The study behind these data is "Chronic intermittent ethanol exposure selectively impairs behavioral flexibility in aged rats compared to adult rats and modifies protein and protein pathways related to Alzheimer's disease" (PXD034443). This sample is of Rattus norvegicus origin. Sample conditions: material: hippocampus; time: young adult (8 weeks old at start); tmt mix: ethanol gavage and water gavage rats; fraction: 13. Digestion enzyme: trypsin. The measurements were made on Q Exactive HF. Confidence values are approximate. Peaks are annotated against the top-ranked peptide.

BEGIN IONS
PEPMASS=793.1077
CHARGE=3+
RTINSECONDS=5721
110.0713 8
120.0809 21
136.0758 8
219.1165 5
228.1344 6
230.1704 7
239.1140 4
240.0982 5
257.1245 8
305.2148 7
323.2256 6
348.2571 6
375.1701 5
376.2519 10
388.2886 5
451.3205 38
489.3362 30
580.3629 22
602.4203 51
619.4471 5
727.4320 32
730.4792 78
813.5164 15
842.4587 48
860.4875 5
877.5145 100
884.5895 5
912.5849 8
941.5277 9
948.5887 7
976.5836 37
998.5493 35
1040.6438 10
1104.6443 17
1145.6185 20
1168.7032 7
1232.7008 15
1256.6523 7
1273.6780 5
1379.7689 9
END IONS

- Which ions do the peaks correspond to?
  120.08 -> immonium F, 228.13 -> int(VQ), 257.12 -> int(QQ), 305.21 -> whole tag, 348.26 -> a(1), 375.17 -> int(QM(+15.99)V), 376.25 -> b(1), 451.32 -> y(1), 489.34 -> b(2), 580.36 -> y(2), 602.42 -> b(3), 727.43 -> y(3), 730.48 -> b(4), 813.52 -> b(5)-CH4SO, 842.46 -> y(4), 860.49 -> b(5)-NH3, 877.51 -> b(5), 912.58 -> b(6)-CH4SO, 941.53 -> y(5), 948.59 -> a(6), 976.58 -> b(6), 998.55 -> y(6), 1040.64 -> b(7)-CH4SO, 1104.64 -> b(7), 1145.62 -> y(7), 1168.70 -> b(8)-CH4SO, 1232.70 -> b(8), 1256.65 -> y(8)-NH3, 1273.68 -> y(8), 1379.77 -> b(9)

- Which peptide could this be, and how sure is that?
  (+304.21)-ALLQM(+15.99)VQQFGVDFEK(+304.21) 99%

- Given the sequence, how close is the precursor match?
  By calculation the m/z is 793.1076, which means an error of +0.2 ppm.

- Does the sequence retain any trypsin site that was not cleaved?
  Count: 0.

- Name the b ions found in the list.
  b1, b2, b3, b4, b5, b6, b7, b8 and b9.